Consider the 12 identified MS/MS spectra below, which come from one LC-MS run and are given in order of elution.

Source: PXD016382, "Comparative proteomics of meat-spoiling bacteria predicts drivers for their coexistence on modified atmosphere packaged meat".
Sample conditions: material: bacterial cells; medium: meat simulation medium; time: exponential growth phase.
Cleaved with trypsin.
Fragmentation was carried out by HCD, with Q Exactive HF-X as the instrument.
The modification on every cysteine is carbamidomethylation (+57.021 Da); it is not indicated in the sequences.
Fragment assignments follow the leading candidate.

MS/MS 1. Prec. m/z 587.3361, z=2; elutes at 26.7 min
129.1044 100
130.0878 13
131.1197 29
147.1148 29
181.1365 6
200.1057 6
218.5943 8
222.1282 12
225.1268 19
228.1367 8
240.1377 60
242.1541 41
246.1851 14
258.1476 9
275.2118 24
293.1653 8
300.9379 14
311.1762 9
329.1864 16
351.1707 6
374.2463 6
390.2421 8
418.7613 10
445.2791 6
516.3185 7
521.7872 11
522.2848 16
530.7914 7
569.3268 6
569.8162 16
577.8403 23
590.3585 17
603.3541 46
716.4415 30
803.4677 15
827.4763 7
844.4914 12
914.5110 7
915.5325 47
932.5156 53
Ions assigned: y1 +K at 147.1148 | y2 +K at 275.2118 | y3 +D at 390.2421 | y5 +TV at 590.3585 | y7 +NV at 803.4677 | y8 +E at 932.5156 | y9++ +Q at 530.7914 | b2 +LQ at 242.1541 | y1-H2O at 129.1044 | y1-NH3 at 130.0878 | y8-H2O at 914.5110 | y9-H2O++ at 521.7872 | y9-NH3++ at 522.2848 | b2-NH3 at 225.1268
First choice: LQENVTVDKK
Est. probability: 0.99
Mods: none
Formula: C50H88N14O18
Monoisotopic mass: 1172.6401 Da
Intensity explained: 46%
Order taken from the database: N4-V5, T6-V7

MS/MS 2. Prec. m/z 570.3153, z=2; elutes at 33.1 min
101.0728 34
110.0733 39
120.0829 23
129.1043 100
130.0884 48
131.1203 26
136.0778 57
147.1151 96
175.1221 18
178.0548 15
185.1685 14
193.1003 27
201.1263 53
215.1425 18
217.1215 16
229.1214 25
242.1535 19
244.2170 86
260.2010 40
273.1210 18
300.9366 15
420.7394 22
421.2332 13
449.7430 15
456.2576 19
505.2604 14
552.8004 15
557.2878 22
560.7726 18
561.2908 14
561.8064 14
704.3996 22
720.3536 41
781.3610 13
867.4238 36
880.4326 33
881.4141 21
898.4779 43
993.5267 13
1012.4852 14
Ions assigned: y1 +K at 147.1151 | y2 +I at 260.2010 | y7++ at 420.7394 | y8++ +A at 456.2576 | b2 +DL at 229.1214 | b7 at 781.3610 | b8 +V at 880.4326 | y1-H2O at 129.1043 | y1-NH3 at 130.0884 | a2 at 201.1263 | prec-NH3++ at 561.8064 | imm Q at 101.0728 | imm H at 110.0733
First choice: DLAHQSEVIK
Est. probability: 0.90
Mods: none
Formula: C49H82N14O17
Monoisotopic mass: 1138.5982 Da
Intensity explained: 45%
Order taken from the database: D1-L2, H4-E7

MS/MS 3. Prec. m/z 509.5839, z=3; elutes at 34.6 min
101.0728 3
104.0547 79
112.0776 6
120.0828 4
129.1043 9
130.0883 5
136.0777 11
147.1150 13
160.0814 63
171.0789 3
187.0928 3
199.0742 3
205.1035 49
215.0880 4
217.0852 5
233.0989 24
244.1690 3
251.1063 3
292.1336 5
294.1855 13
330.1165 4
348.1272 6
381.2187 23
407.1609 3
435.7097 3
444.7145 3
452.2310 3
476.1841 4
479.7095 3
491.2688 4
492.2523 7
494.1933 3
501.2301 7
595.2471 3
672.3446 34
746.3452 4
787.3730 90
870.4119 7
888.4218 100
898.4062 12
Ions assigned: y1 +K at 147.1150 | y6 at 746.3452 | b4 at 452.2310 | b9++ at 501.2301 | y1-NH3 at 130.0883 | imm Y at 136.0777
First choice: SIHNISEGYESYK
Est. probability: 0.90
Mods: none
Formula: C67H99N17O24
Monoisotopic mass: 1525.7049 Da
Intensity explained: 7%
Order taken from the database: S1-N4, I5-E7, G8-Y9, E10-Y12

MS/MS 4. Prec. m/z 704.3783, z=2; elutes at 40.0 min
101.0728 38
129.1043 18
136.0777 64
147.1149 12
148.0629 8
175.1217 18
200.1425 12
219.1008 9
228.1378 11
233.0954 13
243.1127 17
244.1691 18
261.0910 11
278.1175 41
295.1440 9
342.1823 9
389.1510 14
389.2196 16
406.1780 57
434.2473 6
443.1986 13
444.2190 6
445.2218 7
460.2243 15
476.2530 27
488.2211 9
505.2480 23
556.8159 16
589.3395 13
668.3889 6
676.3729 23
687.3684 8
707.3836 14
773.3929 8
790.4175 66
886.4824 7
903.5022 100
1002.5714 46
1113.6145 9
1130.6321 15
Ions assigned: y1 +K at 147.1149 | y4 +GGQ at 389.2196 | y5 +S at 476.2530 | y6 +L at 589.3395 | y7 +S at 676.3729 | y8 +N at 790.4175 | y9 +I at 903.5022 | y10 +V at 1002.5714 | y11 +Q at 1130.6321 | b2 +YN at 278.1175 | b3 +Q at 406.1780 | b4 +V at 505.2480 | y1-H2O at 129.1043 | y8-NH3 at 773.3929 | y9-NH3 at 886.4824 | y11-NH3 at 1113.6145 | y11-H2O++ at 556.8159 | b2-NH3 at 261.0910 | b3-NH3 at 389.1510 | b4-NH3 at 488.2211 | internal QV-CO at 200.1425 | internal QV at 228.1378 | internal NQ at 243.1127 | internal NQV at 342.1823 | imm Q at 101.0728 | imm Y at 136.0777
First choice: YNQVINSLSGGQK
Est. probability: 0.99
Mods: none
Formula: C60H98N18O21
Monoisotopic mass: 1406.7154 Da
Intensity explained: 82%
Order taken from the database: Y1-N2, G10-Q12

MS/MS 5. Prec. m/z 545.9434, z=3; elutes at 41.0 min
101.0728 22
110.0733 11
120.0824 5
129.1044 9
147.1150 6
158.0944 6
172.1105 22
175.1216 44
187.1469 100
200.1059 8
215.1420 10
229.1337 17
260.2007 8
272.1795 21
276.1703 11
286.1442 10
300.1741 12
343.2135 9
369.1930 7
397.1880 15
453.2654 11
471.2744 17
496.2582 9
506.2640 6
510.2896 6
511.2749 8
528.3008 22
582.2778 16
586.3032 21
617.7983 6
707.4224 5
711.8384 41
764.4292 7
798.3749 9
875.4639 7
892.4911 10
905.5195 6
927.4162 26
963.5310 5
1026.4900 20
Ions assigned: y1 +R at 175.1216 | y3 +PA at 343.2135 | y3++ at 172.1105 | y5 +GA at 471.2744 | y6 +D at 586.3032 | y11++ at 582.2778 | y1-NH3 at 158.0944 | y2-NH3 at 229.1337 | b6-NH3++ at 286.1442 | imm F at 120.0824
First choice: SKTGVDFDSLDGAPAR
Est. probability: 0.90
Mods: none
Formula: C69H110N20O26
Monoisotopic mass: 1634.7900 Da
Intensity explained: 27%
Order taken from the database: S1-V5, D6-L10, G12-A13, P14-A15

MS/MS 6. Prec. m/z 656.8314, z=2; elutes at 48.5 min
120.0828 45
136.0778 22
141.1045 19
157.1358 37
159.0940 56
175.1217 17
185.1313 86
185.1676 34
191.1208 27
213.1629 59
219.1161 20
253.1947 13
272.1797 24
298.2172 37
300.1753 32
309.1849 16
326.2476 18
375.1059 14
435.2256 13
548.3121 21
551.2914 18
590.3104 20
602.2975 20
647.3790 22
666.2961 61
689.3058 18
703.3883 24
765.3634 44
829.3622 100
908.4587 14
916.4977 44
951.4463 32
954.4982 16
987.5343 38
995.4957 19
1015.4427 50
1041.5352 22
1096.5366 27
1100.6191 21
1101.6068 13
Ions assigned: y1 +R at 175.1217 | y5 at 666.2961 | y6 +Y at 829.3622 | y7 +W at 1015.4427 | b2 +LA at 185.1313 | b3 +L at 298.2172 | y5-CH4SO at 602.2975 | y6-CH4SO at 765.3634 | y7-CH4SO at 951.4463 | a2 at 157.1358 | imm Y at 136.0778 | imm W at 159.0940
First choice: LALWYSEM[+15.9949]QR
Est. probability: 0.99
Mods: oxidation on M8
Formula: C59H89N15O17S
Monoisotopic mass: 1311.6282 Da
Intensity explained: 46%
Order taken from the database: L1-A2, S6-Q9
Further peaks fit a co-eluting peptide: VLLAGGVIGQETR [z=2] - b2 at 213.1629 | b3 at 326.2476 | y6 at 703.3883 | y9 at 916.4977 | y10 at 987.5343 | y11 at 1100.6191

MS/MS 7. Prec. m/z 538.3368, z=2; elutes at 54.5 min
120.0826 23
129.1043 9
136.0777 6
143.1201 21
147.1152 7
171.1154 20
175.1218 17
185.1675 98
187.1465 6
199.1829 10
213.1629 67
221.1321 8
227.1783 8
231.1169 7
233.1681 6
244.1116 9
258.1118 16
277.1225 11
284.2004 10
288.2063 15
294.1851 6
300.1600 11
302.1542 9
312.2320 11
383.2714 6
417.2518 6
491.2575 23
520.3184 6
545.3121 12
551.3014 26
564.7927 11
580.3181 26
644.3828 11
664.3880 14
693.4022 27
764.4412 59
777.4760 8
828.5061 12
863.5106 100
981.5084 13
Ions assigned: y1 +R at 175.1218 | y2 +L at 288.2063 | y3 +E at 417.2518 | y4 +Y at 580.3181 | y5 +L at 693.4022 | y6 +A at 764.4412 | y7 +V at 863.5106 | b2 +VI at 213.1629 | b3 +V at 312.2320 | b4 +A at 383.2714 | a2 at 185.1675 | internal VA-CO at 143.1201 | internal VA at 171.1154 | internal IVA at 284.2004 | imm Y at 136.0777
First choice: VIVALYELR
Est. probability: 0.99
Mods: none
Formula: C51H86N12O13
Monoisotopic mass: 1074.6437 Da
Intensity explained: 64%
Order taken from the database: V1-I2

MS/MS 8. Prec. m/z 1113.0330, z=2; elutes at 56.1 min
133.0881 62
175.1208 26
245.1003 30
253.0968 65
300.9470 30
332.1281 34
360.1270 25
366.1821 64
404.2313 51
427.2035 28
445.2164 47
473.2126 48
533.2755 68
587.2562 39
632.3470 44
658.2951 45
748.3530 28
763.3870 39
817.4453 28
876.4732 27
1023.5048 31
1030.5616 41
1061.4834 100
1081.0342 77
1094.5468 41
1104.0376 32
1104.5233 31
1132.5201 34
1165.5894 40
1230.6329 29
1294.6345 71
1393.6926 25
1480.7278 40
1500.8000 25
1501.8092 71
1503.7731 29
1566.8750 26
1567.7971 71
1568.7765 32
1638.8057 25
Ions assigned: y1 +R at 175.1208 | y4 +GTA at 404.2313 | y5 +E at 533.2755 | y6 +V at 632.3470 | y7 +M at 763.3870 | y8 +L at 876.4732 | y9 +M[+15.9949] at 1023.5048 | y10 +A at 1094.5468 | y11 +A at 1165.5894 | y12 +E at 1294.6345 | y13 +V at 1393.6926 | y14 +S at 1480.7278 | y16 +AS at 1638.8057 | b2 +M[+15.9949]P at 245.1003 | b3 +D at 360.1270 | b4 +L at 473.2126 | b5 +N at 587.2562 | b6 +A at 658.2951 | y12-CH4SO at 1230.6329 | y15-CH4SO at 1503.7731 | a3 at 332.1281 | a4 at 445.2164 | prec-CH4SO++ at 1081.0342 | prec-H2O++ at 1104.0376 | prec-NH3++ at 1104.5233
First choice: M[+15.9949]PDLNASSVEAAM[+15.9949]LMVEGTAR
Est. probability: 0.99
Mods: oxidation on M1 and oxidation on M13
Formula: C90H153N25O34S3
Monoisotopic mass: 2224.0174 Da
Intensity explained: 59%
Order taken from the database: M1-P2, G18-A20

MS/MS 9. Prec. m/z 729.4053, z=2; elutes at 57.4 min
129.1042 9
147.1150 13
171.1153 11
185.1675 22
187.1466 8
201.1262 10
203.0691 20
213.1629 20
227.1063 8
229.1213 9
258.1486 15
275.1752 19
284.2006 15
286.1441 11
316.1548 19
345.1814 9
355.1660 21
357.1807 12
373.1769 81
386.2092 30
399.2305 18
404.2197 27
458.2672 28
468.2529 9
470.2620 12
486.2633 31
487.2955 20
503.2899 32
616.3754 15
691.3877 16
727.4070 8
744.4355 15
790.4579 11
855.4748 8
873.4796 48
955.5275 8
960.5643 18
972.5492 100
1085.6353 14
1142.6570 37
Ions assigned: y1 +K at 147.1150 | y2 +Q at 275.1752 | y3 +E at 404.2197 | y4 +V at 503.2899 | y5 +I at 616.3754 | y6 +Q at 744.4355 | y7 +E at 873.4796 | y8 +V at 972.5492 | y9 +I at 1085.6353 | y10 +G at 1142.6570 | b2 +SD at 203.0691 | b3 +L at 316.1548 | b4 +G at 373.1769 | b5 +I at 486.2633 | b9 at 955.5275 | y1-H2O at 129.1042 | y2-NH3 at 258.1486 | y3-H2O at 386.2092 | y6-NH3 at 727.4070 | y7-H2O at 855.4748 | b4-H2O at 355.1660 | b5-H2O at 468.2529 | a4 at 345.1814 | a5 at 458.2672 | internal LG at 171.1153 | internal DL-CO at 201.1262 | internal DL at 229.1213 | internal DLG at 286.1441 | internal VEQ at 357.1807
First choice: SDLGIVEQIVEQK
Est. probability: 0.99
Mods: none
Formula: C63H108N16O23
Monoisotopic mass: 1456.7773 Da
Intensity explained: 80%
Order taken from the database: S1-D2
Further peaks fit a co-eluting peptide: VLADVGLVGFPSVGK [z=2] - b2 at 213.1629 | b3 at 284.2006 | b4 at 399.2305 | y5 at 487.2955 | y7 at 691.3877 | y8 at 790.4579 | y10 at 960.5643

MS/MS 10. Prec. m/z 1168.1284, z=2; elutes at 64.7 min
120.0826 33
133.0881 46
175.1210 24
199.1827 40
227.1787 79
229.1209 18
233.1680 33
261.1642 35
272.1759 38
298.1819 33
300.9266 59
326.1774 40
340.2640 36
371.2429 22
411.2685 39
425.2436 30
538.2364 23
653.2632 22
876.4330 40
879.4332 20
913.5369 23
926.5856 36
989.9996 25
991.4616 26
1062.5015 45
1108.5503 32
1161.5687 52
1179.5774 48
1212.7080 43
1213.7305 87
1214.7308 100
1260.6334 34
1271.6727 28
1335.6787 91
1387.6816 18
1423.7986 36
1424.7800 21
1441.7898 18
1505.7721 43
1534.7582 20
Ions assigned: y1 +R at 175.1210 | y4 +EM[+15.9949]S at 538.2364 | y5 +D at 653.2632 | y7 +LL at 879.4332 | y9 +TQ at 1108.5503 | y10 +A at 1179.5774 | y12 +GV at 1335.6787 | y14 +GI at 1505.7721 | b2 +IL at 227.1787 | b3 +I at 340.2640 | y10-H2O at 1161.5687 | y11-H2O at 1260.6334 | y12-CH4SO at 1271.6727 | y14-CH4SO at 1441.7898 | y20-NH3++ at 989.9996 | a2 at 199.1827 | imm F at 120.0826
First choice: ILIFGGGTAGIGVATQLLDEM[+15.9949]SR
Est. probability: 0.90
Mods: oxidation on M21
Formula: C102H171N27O33S
Monoisotopic mass: 2334.2253 Da
Intensity explained: 42%
Order taken from the database: F4-A9, G10-I11, G12-V13, T15-Q16, E20-S22

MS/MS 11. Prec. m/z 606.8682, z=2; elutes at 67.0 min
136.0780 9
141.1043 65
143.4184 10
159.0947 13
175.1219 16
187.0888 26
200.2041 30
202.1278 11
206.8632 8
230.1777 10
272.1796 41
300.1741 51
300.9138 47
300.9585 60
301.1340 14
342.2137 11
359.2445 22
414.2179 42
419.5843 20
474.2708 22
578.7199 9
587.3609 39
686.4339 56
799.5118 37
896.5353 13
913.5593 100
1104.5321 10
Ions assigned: y1 +R at 175.1219 | y3 +AL at 359.2445 | y4 +D at 474.2708 | y5 +L at 587.3609 | y6 +V at 686.4339 | y7 +L at 799.5118 | y8 +N at 913.5593 | b2 +LW at 300.1741 | b3 +N at 414.2179 | y3-NH3 at 342.2137 | y8-NH3 at 896.5353 | a2 at 272.1796 | internal WN at 301.1340 | imm W at 159.0947
First choice: LWNLVLDALR
Est. probability: 0.99
Mods: none
Formula: C57H93N15O14
Monoisotopic mass: 1211.7026 Da
Intensity explained: 60%
Order taken from the database: L1-W2, A8-L9

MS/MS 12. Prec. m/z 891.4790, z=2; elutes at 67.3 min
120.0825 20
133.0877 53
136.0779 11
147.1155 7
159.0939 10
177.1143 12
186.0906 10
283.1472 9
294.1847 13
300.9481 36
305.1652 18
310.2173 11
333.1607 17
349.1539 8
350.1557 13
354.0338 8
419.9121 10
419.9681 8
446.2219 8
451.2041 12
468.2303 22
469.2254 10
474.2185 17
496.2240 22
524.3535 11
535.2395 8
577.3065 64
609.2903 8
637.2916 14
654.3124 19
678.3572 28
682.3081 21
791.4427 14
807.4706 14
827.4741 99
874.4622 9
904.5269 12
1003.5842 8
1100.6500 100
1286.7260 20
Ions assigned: y1 +K at 147.1155 | y2 +F at 294.1847 | y5 +PAD at 577.3065 | y6 +T at 678.3572 | y7 +I at 791.4427 | y8 +L at 904.5269 | y9 +V at 1003.5842 | y10 +P at 1100.6500 | y11 +W at 1286.7260 | b3 +GGA at 186.0906 | b4 +F at 333.1607 | b5 +Y at 496.2240 | b6 +W at 682.3081 | a4 at 305.1652 | a5 at 468.2303 | a6 at 654.3124 | internal PVL at 310.2173 | internal YW at 350.1557 | internal PVLIT at 524.3535 | imm F at 120.0825 | imm Y at 136.0779 | imm W at 159.0939
First choice: GGAFYWPVLITPADFK
Est. probability: 0.99
Mods: none
Formula: C89H124N18O21
Monoisotopic mass: 1780.9188 Da
Intensity explained: 58%
Order taken from the database: G1-A3, P12-D14